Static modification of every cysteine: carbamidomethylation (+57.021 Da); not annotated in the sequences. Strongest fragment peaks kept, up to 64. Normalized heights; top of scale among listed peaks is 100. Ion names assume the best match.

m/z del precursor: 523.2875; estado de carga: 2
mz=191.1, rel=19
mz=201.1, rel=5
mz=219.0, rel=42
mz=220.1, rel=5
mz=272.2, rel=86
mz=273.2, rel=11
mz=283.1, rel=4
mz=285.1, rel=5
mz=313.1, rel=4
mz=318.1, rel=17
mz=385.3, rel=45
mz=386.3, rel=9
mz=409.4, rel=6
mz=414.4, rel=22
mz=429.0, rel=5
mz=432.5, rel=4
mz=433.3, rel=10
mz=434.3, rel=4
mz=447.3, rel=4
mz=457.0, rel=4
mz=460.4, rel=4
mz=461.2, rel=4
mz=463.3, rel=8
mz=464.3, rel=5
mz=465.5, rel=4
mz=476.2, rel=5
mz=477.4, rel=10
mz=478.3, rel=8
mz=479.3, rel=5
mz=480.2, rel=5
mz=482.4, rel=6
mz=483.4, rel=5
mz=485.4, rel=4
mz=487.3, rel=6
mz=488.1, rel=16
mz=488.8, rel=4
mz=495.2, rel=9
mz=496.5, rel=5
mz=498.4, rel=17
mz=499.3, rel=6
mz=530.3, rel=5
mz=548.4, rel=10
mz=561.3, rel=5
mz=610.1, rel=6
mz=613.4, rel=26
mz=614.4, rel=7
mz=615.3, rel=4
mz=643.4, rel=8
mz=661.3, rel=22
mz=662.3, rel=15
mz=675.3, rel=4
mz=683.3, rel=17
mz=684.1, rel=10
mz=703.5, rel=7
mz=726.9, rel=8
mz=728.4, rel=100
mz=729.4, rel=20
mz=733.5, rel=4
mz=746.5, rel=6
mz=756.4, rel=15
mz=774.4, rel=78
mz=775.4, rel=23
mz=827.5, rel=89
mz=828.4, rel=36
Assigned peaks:
- 272.2: y2 +PR
- 385.3: y3 +I
- 498.4: y4 +L
- 613.4: y5 +D
- 728.4: y6 +D
- 827.5: y7 +V
- 414.4: y7(2+)
- 488.1: y8(2+) +F
- 219.0: b2 +AF
- 318.1: b3 +V
- 433.3: b4 +D
- 548.4: b5 +D
- 661.3: b6 +L
- 774.4: b7 +I
- 201.1: b2-H2O
- 643.4: b6-H2O
- 756.4: b7-H2O
- 191.1: a2
- 386.3: y3 13C
- 434.3: b4 13C
- 499.3: y4 13C
- 614.4: y5 13C
- 729.4: y6 13C
- 775.4: b7 13C
- 828.4: y7 13C
Likeliest peptide: AFVDDLIPR
ID confidence: 0.99
PTMs: none
Formula: C48H76N12O14
Precursor mass error: +0.0 ppm
Intensity explained: 75%
Bond coverage: 7 of 8
Protein match: Putative thimet oligopeptidase, putative,metallo-peptidase, clan MA(E), family M3 (TCDM_11091, V5AKY1)
Protein's organism: Trypanosoma cruzi
Order taken from the database: P8-R9

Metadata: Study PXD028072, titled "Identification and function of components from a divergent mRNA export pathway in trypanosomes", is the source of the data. The origin of the sample is Trypanosoma cruzi Dm28c. Recorded for this sample: strain: Dm28c; genotype: wild type. Digestion enzyme: trypsin. The spectra were recorded on LTQ Orbitrap XL ETD. Low-resolution MS/MS; allow 0.5 m/z on fragment masses.